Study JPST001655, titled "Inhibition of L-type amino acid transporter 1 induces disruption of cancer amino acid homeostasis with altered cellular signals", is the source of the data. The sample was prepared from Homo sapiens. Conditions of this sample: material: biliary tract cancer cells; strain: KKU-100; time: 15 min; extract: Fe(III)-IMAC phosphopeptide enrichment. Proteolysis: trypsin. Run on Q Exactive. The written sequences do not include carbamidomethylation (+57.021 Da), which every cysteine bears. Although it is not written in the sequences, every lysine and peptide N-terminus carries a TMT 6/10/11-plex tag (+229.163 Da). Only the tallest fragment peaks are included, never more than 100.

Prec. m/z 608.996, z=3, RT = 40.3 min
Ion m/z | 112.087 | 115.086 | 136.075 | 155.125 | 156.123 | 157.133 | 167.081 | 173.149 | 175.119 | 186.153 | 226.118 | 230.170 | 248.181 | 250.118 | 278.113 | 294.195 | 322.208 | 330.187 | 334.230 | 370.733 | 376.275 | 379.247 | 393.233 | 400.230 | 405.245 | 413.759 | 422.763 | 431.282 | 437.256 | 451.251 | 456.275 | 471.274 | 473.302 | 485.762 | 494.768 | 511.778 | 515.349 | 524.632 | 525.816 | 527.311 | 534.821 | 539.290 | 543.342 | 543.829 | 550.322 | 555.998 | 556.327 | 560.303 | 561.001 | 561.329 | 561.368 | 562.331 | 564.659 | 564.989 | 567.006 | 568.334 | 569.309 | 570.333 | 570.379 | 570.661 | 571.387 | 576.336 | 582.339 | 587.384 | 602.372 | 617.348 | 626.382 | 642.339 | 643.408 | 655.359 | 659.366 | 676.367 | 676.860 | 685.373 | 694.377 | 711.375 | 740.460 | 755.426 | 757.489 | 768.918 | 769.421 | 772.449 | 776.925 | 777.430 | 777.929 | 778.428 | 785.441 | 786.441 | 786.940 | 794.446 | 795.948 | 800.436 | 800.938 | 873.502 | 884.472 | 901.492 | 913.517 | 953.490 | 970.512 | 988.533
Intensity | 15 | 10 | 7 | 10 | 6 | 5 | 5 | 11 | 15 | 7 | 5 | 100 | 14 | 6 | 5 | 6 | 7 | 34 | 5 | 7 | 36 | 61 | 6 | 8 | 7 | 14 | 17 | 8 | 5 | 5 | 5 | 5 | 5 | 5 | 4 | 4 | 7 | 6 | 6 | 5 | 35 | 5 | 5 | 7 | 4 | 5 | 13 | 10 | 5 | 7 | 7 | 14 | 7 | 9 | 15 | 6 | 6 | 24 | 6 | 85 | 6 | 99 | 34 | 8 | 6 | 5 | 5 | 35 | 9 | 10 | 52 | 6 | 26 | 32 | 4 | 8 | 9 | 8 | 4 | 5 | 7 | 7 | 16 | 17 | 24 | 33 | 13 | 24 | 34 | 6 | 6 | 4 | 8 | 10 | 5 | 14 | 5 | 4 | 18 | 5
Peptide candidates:
* SRADLES[+79.9663]PQRK (99%)
Elemental formula: C68[13C]8H132N21[15N]2O26P
Calculated monoisotopic mass: 1823.9661 Da
Share of listed intensity explained: 44%
Cleavages seen: 6 of 10
From protein: Krueppel-like factor 13 (KLF13, Q9Y2Y9)
Residues: 156-166
Ions assigned:
112.087 → immonium R-NH3
230.170 → cleaved tag
322.208 → y3-NH3++
330.187 → b4++
370.733 → y4-NH3++
376.275 → y1
379.247 → y4++
413.759 → y5-H3PO4++
451.251 → b6++
456.275 → b2-NH3
473.302 → b2
485.762 → b7-H3PO4++
515.349 → y2-NH3
527.311 → b3-NH3
534.821 → y7-H3PO4++
576.336 → p-H3PO4+++
642.339 → b4-NH3
643.408 → y3-NH3
659.366 → b4
676.367 → b10-H3PO4++
740.460 → y4-NH3
755.426 → b5-NH3
757.489 → y4
772.449 → b5
873.502 → a6
884.472 → b6-NH3
901.492 → b6
970.512 → b7-H3PO4